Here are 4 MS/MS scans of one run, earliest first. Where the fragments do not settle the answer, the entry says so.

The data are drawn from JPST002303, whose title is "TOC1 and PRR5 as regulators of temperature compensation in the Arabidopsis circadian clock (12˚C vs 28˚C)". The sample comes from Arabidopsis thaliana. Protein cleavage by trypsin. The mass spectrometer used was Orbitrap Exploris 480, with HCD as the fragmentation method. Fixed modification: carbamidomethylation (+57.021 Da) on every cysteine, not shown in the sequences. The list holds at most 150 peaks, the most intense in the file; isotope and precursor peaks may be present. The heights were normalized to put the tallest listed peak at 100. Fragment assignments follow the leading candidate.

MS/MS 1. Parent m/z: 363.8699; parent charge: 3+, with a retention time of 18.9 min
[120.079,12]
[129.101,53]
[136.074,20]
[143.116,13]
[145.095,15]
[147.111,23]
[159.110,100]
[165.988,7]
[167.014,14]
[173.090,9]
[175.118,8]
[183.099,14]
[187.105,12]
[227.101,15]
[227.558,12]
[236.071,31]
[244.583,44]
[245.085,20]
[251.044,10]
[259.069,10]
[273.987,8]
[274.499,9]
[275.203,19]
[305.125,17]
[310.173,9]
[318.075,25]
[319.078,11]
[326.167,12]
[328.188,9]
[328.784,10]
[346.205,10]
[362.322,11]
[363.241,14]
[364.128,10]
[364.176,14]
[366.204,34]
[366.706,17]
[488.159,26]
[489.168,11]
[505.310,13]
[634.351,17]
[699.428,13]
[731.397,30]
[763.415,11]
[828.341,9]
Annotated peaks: 147.111 is y_1; 275.203 is y_2; 505.310 is y_4; 634.351 is y_5; 731.397 is y_6; 366.204 is y_6 2+; 187.105 is b_2; 129.101 is y_1-H2O; 159.110 is a_2; 326.167 is PEV internal; 366.706 is y_6 2+ iso1
Best match: SVATPEVMKK [probable]
Formula: C47H84N12O15S
Error: -1.9 ppm

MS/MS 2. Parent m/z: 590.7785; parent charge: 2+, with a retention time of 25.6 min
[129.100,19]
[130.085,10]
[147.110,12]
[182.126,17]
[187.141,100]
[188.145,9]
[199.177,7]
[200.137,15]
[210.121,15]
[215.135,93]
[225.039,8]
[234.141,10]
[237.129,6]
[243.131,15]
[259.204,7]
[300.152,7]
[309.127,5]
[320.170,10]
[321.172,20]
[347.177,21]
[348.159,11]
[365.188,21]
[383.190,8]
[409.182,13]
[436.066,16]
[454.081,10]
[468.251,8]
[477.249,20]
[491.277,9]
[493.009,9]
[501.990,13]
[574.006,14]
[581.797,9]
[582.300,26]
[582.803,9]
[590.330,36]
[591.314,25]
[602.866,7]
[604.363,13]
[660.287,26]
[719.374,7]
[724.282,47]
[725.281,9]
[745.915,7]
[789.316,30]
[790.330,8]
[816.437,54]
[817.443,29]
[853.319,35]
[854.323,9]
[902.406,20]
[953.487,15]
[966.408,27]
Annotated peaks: 147.110 is y_1; 234.141 is y_2; 966.408 is y_8; 215.135 is b_2; 130.085 is y_1-NH3; 187.141 is a_2; 188.145 is a_2 iso1
Best match: LTVTEDQCSK [outside chance]

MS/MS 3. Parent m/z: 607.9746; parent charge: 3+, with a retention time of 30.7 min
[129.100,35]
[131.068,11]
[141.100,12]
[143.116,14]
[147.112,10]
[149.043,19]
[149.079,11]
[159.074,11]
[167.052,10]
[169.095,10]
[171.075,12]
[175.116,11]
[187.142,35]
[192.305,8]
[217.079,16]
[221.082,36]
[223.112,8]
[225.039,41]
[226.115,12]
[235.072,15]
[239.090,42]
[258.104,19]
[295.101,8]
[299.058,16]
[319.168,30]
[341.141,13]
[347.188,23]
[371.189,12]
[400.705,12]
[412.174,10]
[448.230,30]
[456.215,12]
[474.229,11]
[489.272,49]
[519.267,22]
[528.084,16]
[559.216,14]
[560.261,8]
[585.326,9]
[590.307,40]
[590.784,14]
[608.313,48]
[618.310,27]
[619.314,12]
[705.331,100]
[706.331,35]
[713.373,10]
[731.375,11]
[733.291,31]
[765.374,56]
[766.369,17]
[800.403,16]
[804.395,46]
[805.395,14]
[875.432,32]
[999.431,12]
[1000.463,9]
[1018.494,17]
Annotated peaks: none made
Best match: unassigned

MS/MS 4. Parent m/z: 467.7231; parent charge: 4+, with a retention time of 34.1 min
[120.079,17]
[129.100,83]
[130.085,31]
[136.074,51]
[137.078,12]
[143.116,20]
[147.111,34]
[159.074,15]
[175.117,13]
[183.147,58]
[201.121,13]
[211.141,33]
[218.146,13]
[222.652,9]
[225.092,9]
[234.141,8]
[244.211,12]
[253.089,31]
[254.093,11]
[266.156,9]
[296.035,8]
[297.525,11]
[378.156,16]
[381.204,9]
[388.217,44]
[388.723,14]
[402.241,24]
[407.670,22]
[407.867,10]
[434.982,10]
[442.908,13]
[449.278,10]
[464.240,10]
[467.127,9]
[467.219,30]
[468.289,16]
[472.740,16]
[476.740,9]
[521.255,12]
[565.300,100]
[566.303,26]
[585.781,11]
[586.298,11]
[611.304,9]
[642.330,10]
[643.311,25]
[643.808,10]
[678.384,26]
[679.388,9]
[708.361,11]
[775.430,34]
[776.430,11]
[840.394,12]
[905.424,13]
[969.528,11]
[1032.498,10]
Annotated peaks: none made
Best match: unidentified